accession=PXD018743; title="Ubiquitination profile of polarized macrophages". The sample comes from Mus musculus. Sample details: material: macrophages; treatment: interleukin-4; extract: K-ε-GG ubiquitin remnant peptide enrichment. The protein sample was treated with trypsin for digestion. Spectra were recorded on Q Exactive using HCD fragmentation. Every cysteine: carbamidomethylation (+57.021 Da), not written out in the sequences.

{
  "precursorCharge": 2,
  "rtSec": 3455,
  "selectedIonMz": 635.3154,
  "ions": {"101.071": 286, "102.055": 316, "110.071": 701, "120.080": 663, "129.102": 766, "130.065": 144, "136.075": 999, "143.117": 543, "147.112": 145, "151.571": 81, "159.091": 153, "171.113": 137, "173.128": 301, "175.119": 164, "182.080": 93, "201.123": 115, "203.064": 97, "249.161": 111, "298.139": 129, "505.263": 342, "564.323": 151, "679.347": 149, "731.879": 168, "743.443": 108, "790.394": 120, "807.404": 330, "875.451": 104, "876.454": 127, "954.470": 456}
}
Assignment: DSLFQDFK[GG]R, very high
Mods: a diglycine remnant of ubiquitin on K8; Molecular formula: C56H84N16O18; Mass error: +1.0 ppm; Matched intensity: 30%; Backbone bonds with an ion: 6 of 8; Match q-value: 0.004; Protein match: Unconventional myosin-Ig (Myo1g, Q5SUA5); Protein positions: 543-551; Taxon: Mus musculus
Explained peaks:
| m/z | ion |
|---|---|
| 101.07 | Imm-Q |
| 120.08 | Imm-F |
| 175.12 | y1 |
| 203.06 | b2 |
| 298.14 | b3-H2O |
| 564.32 | y3 |
| 679.35 | y4 |
| 807.40 | y5 |
| 954.47 | y6 |